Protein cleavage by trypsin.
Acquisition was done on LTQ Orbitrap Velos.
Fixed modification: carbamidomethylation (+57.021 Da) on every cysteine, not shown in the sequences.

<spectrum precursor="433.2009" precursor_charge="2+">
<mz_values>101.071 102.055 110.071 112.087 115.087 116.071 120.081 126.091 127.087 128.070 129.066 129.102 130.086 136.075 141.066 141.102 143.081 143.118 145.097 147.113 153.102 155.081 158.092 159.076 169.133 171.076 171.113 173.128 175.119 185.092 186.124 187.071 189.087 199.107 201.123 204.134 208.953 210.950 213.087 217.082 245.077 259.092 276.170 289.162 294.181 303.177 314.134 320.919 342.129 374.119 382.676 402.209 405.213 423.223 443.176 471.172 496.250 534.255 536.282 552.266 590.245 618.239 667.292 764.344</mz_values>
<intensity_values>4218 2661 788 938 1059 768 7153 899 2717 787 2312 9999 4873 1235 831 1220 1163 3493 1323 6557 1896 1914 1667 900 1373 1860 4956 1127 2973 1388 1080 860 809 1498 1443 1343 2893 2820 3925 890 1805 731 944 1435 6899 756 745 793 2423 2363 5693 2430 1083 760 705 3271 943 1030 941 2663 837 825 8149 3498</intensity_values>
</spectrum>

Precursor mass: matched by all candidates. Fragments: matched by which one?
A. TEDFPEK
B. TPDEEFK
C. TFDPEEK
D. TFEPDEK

B fits best. Matched b and y fragment ions: 4 for A, 10 for B, 4 for C and 4 for D.

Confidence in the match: 99%
Peaks accounted for: 147.113 [y1], 294.181 [y2], 423.223 [y3], 552.266 [y4], 667.292 [y5], 764.344 [y6], 382.676 [y6++], 199.107 [b2], 314.134 [b3], 443.176 [b4], 129.102 [y1-H2O], 130.086 [y1-NH3], 276.170 [y2-H2O], 405.213 [y3-H2O], 534.255 [y4-H2O], 171.113 [a2], 342.129 [int. PDE], 374.119 [int. DEE], 471.172 [int. PDEE], 618.239 [int. PDEEF], 102.055 [Imm-E], 120.081 [Imm-F]